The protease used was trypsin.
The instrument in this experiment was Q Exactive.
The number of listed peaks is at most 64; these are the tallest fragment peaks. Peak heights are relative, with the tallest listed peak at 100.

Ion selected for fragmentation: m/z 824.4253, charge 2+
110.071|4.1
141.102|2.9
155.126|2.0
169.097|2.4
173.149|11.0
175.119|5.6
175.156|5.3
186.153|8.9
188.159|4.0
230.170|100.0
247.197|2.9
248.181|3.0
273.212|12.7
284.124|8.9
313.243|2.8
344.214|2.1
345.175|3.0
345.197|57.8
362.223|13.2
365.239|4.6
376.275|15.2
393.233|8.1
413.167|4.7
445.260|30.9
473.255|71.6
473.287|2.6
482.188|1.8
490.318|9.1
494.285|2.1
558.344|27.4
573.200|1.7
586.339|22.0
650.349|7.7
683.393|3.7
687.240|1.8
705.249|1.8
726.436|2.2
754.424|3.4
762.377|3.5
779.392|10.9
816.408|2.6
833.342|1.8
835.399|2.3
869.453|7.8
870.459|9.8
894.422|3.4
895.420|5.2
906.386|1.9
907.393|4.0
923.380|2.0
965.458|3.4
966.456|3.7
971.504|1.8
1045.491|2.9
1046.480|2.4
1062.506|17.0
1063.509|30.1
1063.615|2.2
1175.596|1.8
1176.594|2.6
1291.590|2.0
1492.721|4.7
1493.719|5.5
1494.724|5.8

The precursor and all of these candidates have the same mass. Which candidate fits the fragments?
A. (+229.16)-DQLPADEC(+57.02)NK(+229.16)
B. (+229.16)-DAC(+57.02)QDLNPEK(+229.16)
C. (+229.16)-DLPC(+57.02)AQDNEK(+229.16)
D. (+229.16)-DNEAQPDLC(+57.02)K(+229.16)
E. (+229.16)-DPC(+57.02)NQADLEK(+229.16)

Final answer: A, (+229.16)-DQLPADEC(+57.02)NK(+229.16).

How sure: 0.99
Peak assignments: internal PA-CO at 141.102, internal PA at 169.097, cleaved tag at 230.170, internal PAD at 284.124, b1 at 345.197, y1 at 376.275, internal PADE at 413.167, a2 at 445.260, b2 at 473.255, y2-NH3 at 473.287, y2 at 490.318, a3 at 558.344, internal PADEC(+57.02) at 573.200, b3 at 586.339, y3 at 650.349, b4 at 683.393, internal PADEC(+57.02)N at 687.240, a5 at 726.436, b5 at 754.424, y4 at 779.392, b6 at 869.453, y5 at 894.422, y6 at 965.458, y6+i at 966.456, y7-NH3 at 1045.491, y7 at 1062.506, y8 at 1175.596